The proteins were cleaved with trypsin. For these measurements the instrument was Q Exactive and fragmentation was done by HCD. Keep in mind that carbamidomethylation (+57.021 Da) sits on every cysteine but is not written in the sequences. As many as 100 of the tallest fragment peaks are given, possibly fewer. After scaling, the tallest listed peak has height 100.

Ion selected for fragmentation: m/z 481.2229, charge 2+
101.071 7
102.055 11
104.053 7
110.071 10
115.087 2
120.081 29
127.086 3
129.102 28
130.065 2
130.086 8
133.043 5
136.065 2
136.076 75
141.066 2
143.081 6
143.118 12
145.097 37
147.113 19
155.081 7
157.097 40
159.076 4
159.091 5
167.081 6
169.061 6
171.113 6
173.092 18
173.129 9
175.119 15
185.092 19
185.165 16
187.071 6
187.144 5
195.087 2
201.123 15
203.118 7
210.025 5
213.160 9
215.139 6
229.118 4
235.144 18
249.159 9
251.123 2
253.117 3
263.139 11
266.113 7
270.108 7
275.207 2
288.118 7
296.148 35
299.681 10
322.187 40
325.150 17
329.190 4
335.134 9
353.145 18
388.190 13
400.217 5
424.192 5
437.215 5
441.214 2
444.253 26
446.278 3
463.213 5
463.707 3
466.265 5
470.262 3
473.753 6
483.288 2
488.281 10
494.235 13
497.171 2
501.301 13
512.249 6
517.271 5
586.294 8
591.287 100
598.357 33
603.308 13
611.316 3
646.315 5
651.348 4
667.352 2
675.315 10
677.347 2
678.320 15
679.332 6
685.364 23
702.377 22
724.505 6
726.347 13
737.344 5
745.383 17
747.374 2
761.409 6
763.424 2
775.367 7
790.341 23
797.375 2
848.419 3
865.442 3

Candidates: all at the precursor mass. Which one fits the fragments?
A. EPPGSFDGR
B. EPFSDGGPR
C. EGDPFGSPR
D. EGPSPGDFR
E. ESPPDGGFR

D
Ion types: b and y; matched: 2 for A, 3 for B, 4 for C, 10 for D and 2 for E.

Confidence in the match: 99%
What each peak is: 102.055: a1 | 120.081: F immonium | 159.076: a2 | 169.061: b2-H2O | 175.119: y1 | 187.071: b2 | 266.113: b3-H2O | 270.108: int(PGD) | 296.148: y5++ | 322.187: y2 | 353.145: b4-H2O | 388.190: y7++ | 437.215: y3 | 494.235: y4 | 591.287: y5 | 678.320: y6 | 775.367: y7